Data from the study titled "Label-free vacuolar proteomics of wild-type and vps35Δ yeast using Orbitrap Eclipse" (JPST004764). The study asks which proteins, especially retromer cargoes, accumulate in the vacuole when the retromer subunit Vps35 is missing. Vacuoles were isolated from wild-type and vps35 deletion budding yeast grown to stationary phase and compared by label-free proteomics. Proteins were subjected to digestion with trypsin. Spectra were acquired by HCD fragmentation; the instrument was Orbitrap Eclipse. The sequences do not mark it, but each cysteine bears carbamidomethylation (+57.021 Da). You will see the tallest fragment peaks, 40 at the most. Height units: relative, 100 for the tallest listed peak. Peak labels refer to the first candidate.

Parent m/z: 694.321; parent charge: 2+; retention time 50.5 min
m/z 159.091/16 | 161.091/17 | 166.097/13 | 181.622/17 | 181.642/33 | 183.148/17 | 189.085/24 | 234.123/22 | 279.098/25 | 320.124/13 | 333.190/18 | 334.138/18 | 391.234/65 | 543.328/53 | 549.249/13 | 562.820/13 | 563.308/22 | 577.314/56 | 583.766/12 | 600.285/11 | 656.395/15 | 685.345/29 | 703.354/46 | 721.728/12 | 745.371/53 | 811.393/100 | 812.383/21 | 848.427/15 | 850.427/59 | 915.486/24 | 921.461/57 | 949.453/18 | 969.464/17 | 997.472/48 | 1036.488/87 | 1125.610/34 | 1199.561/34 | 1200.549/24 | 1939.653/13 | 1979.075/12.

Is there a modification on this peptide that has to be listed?
Negative.

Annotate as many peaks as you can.
y8 at 1036.488; y6 at 850.427; y7 at 921.461; y4 at 543.328; y5 at 703.354; y9 at 1199.561; b2 at 189.085; b3-H2O at 334.138; y2 at 333.190; a2 at 161.091; imm W at 159.091; y9++ at 600.285

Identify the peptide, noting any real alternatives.
STYDAFCPIWK
Confidence: 0.99

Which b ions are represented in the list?
b2.

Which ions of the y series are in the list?
y2, y4, y5, y6, y7, y8 and y9.